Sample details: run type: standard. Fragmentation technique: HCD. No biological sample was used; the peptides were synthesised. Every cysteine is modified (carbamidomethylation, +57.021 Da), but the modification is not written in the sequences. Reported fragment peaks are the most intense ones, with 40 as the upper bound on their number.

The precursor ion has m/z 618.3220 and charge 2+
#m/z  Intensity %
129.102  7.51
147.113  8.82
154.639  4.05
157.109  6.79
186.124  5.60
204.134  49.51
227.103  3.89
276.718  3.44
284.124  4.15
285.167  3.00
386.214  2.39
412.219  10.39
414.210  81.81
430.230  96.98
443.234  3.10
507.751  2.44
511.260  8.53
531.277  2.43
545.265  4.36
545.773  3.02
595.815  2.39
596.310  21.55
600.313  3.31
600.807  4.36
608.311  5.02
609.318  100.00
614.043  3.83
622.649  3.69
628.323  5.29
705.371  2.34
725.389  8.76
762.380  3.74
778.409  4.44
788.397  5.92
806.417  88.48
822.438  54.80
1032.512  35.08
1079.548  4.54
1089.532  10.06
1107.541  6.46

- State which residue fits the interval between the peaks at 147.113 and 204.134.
  The gap comes to 57.021. The residue that fits is glycine (G), residue mass 57.021.

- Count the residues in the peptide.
  It contains 11 residues.

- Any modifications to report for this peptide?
  None to report.

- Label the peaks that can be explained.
  147.113 (y1 +K), 204.134 (y2 +G), 430.230 (y4 +PE), 531.277 (y5 +T), 725.389 (y7 +PP), 822.438 (y8 +P), 285.167 (b2 +RQ), 414.210 (b3 +E), 511.260 (b4 +P), 608.311 (b5 +P), 705.371 (b6 +P), 806.417 (b7 +T), 1032.512 (b9 +PE), 1089.532 (b10 +G), 545.265 (b10++), 129.102 (y1-H2O), 186.124 (y2-H2O), 412.219 (y4-H2O), 443.234 (b8-H2O++), 507.751 (b9-H2O++), 386.214 (a3), 609.318 (prec-H2O++), 227.103 (int EP), 284.124 (int PEG)

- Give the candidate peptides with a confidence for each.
  RQEPPPTPEGK
Confidence in the match: almost certain, 99%